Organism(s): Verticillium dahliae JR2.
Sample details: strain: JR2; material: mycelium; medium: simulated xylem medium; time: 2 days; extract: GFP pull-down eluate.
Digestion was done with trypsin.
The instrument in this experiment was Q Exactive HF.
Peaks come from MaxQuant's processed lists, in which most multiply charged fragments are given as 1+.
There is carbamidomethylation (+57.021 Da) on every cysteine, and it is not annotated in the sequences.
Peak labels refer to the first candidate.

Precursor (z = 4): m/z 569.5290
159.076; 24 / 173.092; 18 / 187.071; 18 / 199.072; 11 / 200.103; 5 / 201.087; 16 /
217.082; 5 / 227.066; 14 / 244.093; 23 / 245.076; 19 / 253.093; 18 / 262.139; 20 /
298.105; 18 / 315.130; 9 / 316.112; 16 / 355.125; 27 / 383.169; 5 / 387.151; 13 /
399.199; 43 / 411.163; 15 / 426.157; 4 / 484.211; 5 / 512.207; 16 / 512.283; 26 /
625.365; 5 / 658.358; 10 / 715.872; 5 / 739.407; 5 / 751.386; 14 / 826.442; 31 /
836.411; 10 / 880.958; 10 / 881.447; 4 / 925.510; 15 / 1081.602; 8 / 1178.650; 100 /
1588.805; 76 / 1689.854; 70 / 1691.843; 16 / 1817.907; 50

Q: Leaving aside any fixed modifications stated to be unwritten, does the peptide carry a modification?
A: No.

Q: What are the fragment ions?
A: 1178.650 = y11; 1588.805 = y15; 1689.854 = y16; 1817.907 = y18; 399.199 = y3; 826.442 = y7; 512.283 = y4; 159.076 = int SA; 244.093 = int DAG; 262.139 = y2; 245.076 = int ED; 173.092 = int AT; 298.105 = int AED-H2O; 187.071 = int DA; 253.093 = int DH; 201.087 = int AE; 316.112 = int AED; 925.510 = y8; 411.163 = int SADH; 227.066 = int ED-H2O; 751.386 = y14++; 387.151 = b4; 658.358 = y12++; 880.958 = y17++; 315.130 = int DAGA; 1081.602 = y10; 739.407 = y6; 217.082 = int ED-CO; 715.872 = y13++; 625.365 = y5; 200.103 = y3++

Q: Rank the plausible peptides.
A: AAEDAGATSADHPGVVSNILHDK, 0.99

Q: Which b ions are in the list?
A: b4.

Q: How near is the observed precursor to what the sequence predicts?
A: Calculation gives m/z 569.5292, hence an error of -0.3 ppm.

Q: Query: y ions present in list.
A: y2, y3, y4, y5, y6, y7, y8, y10, y11, y12, y13, y14, y15, y16, y17 and y18.